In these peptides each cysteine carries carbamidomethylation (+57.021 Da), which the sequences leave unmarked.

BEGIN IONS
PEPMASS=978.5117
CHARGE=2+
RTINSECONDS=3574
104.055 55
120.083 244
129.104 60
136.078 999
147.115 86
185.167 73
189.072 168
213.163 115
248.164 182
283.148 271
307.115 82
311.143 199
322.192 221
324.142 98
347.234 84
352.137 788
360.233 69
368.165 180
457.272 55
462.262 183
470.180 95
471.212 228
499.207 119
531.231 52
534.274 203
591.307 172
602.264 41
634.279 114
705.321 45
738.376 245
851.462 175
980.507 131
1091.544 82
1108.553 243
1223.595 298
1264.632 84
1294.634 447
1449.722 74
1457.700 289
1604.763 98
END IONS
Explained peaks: Imm-F 120.083, a2 185.167, b2 213.163, y2 322.192, b3 360.233, y4 534.274, y12 1264.632, y15 1449.722
Call: IVFFGGAGVSTESGIPDFR
Confidence in the match: probable, 90%
Close rivals: none found
Modified residues: none; Calculated monoisotopic mass: 1954.9789 Da; Precursor mass error: +15.3 ppm; Bonds covered: 6 of 18; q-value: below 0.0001; Measured neutral mass: 1955.009 Da

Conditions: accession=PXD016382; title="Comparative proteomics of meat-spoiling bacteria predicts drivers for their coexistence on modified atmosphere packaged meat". Conditions of this sample: material: bacterial cells; medium: meat simulation medium; time: exponential growth phase. Proteins were digested with trypsin. Note that the data were acquired on Q Exactive HF-X with HCD fragmentation.